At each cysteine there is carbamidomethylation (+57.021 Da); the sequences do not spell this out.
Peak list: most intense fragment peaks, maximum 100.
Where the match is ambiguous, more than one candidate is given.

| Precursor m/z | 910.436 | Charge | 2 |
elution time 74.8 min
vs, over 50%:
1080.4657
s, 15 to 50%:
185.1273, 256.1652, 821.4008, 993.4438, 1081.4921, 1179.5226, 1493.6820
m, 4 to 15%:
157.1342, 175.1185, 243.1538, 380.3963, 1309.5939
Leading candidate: ALAAGQEVSGDTSTLEDR
Confidence in the match: 0.90
Modifications: none; Molecular formula: C73H122N22O32; Share of listed intensity explained: 72%
Peak annotations:
| m/z | ion |
|---|---|
| 157.1342 | a2 |
| 175.1185 | y1 |
| 185.1273 | b2 |
| 256.1652 | b3 |
| 821.4008 | y7 |
| 993.4438 | y9 |
| 1080.4657 | y10 |
| 1493.6820 | y14 |

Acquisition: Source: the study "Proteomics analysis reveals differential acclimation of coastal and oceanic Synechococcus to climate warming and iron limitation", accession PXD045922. Sample conditions: organism: Synechococcus sp; material: cells; medium: Aquil synthetic seawater. The digesting enzyme was trypsin. Analysis was carried out on Q Exactive.